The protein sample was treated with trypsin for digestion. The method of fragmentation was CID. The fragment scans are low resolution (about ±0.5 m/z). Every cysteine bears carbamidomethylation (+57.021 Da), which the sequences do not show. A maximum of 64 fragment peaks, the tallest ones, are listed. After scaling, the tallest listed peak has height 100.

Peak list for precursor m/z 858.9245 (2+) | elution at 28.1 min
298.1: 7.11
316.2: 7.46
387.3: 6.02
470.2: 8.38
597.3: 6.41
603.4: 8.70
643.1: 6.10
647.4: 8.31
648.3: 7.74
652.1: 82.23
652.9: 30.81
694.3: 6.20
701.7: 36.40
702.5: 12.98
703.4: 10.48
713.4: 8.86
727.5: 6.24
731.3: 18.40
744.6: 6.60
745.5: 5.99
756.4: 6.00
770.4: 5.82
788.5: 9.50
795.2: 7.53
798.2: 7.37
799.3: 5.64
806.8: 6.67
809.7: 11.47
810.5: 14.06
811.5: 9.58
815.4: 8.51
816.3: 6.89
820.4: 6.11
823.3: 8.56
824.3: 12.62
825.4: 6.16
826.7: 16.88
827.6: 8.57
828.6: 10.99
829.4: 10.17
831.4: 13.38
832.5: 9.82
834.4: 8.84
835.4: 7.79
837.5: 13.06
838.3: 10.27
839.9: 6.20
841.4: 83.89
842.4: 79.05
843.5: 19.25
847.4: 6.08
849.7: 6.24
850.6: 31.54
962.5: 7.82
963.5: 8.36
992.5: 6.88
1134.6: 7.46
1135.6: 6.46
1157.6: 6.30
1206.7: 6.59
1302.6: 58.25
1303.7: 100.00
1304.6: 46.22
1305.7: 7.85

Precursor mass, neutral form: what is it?
With 1.00728 as the proton mass, (m/z − 1.00728) × 2 = 1715.834 Da.

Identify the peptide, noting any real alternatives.
VSEVPAGDKWEETAAK
Posterior probability: 99%
Not ruled out: none in contention

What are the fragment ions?
b3-H2O+ = 298.1, b3+ = 316.2, a4+ = 387.3, y11++ = 603.4, y12++ = 652.1, y13++ = 701.7, y15++ = 809.7, y7+ = 834.4, y8+ = 962.5, y10+ = 1134.6, y10+ isotope = 1135.6, y12+ = 1302.6

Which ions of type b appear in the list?
b3.